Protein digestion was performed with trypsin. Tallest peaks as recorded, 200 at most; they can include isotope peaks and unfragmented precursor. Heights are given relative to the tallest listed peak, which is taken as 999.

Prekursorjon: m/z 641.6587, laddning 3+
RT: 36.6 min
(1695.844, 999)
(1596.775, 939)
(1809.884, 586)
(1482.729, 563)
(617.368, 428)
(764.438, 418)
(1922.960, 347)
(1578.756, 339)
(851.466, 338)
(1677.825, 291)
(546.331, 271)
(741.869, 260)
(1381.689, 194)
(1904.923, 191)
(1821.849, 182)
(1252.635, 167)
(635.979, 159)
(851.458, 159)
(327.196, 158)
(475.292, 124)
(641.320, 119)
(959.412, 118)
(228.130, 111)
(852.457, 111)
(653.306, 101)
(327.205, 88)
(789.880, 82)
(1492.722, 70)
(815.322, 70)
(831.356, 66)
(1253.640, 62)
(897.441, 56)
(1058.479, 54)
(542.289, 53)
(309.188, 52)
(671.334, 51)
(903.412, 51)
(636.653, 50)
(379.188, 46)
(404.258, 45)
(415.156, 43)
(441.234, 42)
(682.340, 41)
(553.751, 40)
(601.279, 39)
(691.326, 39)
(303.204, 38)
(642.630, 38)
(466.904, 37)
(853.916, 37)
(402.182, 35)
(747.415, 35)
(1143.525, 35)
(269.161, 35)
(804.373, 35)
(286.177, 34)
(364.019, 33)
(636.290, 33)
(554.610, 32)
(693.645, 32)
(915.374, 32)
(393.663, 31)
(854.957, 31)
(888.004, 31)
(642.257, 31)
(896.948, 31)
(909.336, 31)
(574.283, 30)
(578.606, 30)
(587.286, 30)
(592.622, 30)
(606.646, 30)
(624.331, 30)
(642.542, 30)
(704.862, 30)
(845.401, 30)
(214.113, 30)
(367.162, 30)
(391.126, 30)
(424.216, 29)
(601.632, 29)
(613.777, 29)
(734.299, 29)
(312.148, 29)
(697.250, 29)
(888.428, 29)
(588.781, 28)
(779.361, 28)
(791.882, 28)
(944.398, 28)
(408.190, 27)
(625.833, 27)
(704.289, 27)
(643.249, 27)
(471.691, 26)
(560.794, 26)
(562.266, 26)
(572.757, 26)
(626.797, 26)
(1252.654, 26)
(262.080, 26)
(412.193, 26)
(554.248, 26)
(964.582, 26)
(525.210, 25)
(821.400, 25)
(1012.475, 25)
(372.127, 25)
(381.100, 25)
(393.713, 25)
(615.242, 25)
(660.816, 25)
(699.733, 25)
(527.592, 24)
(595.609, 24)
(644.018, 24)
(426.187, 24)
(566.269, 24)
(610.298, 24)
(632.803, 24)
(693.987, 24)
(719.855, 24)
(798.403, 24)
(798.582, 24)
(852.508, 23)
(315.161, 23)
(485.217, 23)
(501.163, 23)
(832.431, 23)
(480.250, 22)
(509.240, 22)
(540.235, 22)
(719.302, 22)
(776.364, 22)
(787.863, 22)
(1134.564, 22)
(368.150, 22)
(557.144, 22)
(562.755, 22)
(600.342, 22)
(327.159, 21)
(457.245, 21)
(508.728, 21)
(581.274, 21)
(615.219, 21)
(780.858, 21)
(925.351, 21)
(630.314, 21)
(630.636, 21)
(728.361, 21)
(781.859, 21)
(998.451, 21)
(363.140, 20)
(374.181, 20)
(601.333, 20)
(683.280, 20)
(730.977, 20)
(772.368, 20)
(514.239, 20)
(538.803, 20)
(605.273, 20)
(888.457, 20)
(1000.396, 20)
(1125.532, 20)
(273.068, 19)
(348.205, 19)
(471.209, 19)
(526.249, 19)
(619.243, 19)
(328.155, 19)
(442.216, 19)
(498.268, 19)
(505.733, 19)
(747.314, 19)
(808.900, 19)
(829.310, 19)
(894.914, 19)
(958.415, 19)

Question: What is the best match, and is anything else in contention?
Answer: INVNTEC[Carbamidomethyl]QLSFAAATRK (confident, 99%)

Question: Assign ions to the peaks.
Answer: 404.258 is y3, 475.292 is y4, 546.331 is y5, 617.368 is y6, 309.188 is y6++, 764.438 is y7, 851.466 is y8, 1252.654 is y11, 1381.689 is y12, 1482.729 is y13, 741.869 is y13++, 1596.775 is y14, 1695.844 is y15, 1809.884 is y16, 228.130 is b2, 327.205 is b3, 441.234 is b4, 542.289 is b5, 671.334 is b6, 831.356 is b7, 959.412 is b8, 600.342 is y6-NH3, 747.415 is y7-NH3, 682.340 is y12-H2O++, 1578.756 is y14-H2O, 789.880 is y14-H2O++, 1677.825 is y15-H2O, 896.948 is y16-NH3++, 424.216 is b4-NH3, 635.979 is precursor-NH3+++, 1922.960 is precursor, 391.126 is internal-TEC[Carbamidomethyl]

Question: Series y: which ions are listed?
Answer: y3, y4, y5, y6, y7, y8, y11, y12, y13, y14, y15 and y16.

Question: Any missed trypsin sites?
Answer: n = 1; after R16.

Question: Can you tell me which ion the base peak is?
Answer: The peak at m/z 1695.844 belongs to y15, i.e. the last 15 residues (VNTECQLSFAAATRK), charge 1+.

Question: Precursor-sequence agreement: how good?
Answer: The expected m/z is 641.6633, making the error -7.1 ppm.